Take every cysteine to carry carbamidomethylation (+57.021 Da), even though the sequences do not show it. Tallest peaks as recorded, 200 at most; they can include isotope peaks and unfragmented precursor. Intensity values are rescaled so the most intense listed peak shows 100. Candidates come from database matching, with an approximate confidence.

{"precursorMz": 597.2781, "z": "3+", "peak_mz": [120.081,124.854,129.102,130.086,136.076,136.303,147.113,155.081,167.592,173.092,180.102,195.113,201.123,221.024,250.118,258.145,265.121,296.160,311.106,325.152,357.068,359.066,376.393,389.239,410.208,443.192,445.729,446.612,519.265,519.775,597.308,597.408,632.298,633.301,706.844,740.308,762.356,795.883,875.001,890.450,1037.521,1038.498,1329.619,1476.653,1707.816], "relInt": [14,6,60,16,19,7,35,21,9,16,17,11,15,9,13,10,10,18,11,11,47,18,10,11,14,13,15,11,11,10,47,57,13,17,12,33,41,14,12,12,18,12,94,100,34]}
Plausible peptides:
1. EALM[Oxidation]YEFKEEDIEK [confident, 99%]
Modifications: oxidation on M4
Elemental formula: C79H120N16O29S
Precursor mass error: -0.2 ppm
Matched intensity: 53%
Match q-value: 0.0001
Observed mass: 1788.812 Da
Peak labels: y1 at 147.113 | y3 at 389.239 | y5 at 633.301 | y6 at 762.356 | y7 at 890.450 | y7++ at 445.729 | y8 at 1037.521 | y8++ at 519.265 | y10 at 1329.619 | y11 at 1476.653 | y1-H2O at 129.102 | y1-NH3 at 130.086 | y2-H2O at 258.145 | b3-H2O at 296.160 | b4-H2O at 443.192 | a2 at 173.092 | internal M[Oxidation]Y at 311.106 | imm(F) at 120.081 | imm(Y) at 136.076

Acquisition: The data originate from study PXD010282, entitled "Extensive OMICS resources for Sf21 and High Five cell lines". Organisms in this study: Spodoptera frugiperda and Trichoplusia ni. Experimental condition: strain: High Five; material: cells; extract: tryptic peptides, high pH reversed-phase prefractionated; method: MaxQuant Andromeda peak list, HCD FTMS. Digestion of the proteins employed trypsin. Note that fragments of known charge are reported as if singly charged.